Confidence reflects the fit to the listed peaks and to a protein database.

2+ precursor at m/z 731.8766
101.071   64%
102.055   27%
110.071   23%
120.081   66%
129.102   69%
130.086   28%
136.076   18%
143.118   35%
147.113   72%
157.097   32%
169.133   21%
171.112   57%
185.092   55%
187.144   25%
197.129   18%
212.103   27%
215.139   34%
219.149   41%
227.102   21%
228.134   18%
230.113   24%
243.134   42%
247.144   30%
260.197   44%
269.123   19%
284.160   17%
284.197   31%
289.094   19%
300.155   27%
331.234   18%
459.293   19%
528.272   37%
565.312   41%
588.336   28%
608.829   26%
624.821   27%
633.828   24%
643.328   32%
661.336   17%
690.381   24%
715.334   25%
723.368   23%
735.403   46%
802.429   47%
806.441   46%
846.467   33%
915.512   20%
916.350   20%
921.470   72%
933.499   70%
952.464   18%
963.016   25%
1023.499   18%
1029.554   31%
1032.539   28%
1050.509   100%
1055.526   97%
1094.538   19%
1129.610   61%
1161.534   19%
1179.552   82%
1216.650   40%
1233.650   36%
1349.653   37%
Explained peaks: 101.071 [Imm-Q], 102.055 [Imm-E], 120.081 [Imm-F], 129.102 [y1-H2O], 130.086 [y1-NH3], 143.118 [a2], 147.113 [y1], 171.112 [b2], 260.197 [y2], 284.197 [b3], 300.155 [internal GLE], 331.234 [y3], 459.293 [y4], 588.336 [y5], 723.368 [p-NH3(2+)], 735.403 [y6], 806.441 [y7], 921.470 [y8], 1050.509 [y9], 1161.534 [y10-H2O], 1179.552 [y10], 1349.653 [y12]
Candidates:
1. LGLEEDAFEQAIK (0.99)
Modifications: none
Monoisotopic mass: 1461.7351 Da
Mass error: +2.4 ppm
Share of listed intensity explained: 44%
Precursor neutral mass: 1461.739 Da
Residues the ladder does not order: none

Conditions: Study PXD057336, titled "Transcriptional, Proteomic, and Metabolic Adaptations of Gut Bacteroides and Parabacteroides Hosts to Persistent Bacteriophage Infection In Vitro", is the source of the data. Protease: trypsin. Mass spectrometer: Orbitrap Exploris 480. Fragmentation method: HCD.